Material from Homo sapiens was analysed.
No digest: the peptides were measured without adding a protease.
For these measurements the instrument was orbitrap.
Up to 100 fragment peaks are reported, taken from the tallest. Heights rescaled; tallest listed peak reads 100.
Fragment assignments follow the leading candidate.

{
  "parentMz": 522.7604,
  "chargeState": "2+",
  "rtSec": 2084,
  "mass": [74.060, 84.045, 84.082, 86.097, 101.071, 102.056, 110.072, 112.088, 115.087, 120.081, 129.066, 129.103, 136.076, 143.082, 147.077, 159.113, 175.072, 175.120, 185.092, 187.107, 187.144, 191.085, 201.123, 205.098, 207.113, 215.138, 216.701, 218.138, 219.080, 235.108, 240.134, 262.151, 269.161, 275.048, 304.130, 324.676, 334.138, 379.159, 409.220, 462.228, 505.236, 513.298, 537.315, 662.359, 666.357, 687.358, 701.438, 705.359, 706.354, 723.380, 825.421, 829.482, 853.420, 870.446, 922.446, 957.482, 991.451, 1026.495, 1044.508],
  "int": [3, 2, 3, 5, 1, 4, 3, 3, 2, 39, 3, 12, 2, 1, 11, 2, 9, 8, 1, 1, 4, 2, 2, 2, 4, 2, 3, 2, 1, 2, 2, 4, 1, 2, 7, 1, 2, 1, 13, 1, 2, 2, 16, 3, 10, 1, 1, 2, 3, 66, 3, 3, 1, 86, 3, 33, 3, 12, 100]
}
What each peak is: 175.120: y1 | 262.151: y2 | 409.220: y3 | 537.315: y4 | 269.161: y4 2+ | 666.357: y5 | 723.380: y6 | 870.446: y7 | 957.482: y8 | 175.072: b2 | 379.159: b4 | 324.676: y5-H2O 2+ | 706.354: y6-NH3 | 853.420: y7-NH3 | 304.130: b3-H2O | 147.077: a2 | 1044.508: precursor | 205.098: int. FG | 207.113: int. SF-CO | 235.108: int. SF | 334.138: int. FGE | 84.045: E-H2O immonium | 84.082: K-NH3 immonium | 102.056: E immonium | 112.088: R-NH3 immonium | 120.081: F immonium
Candidate: SSFGEKFSR [very strong]
Modifications: none
Molecular formula: C46H69N13O15
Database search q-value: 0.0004
From protein: Mediator of RNA polymerase II transcription subunit 16 (MED16, Q9Y2X0)
Residues: 153-161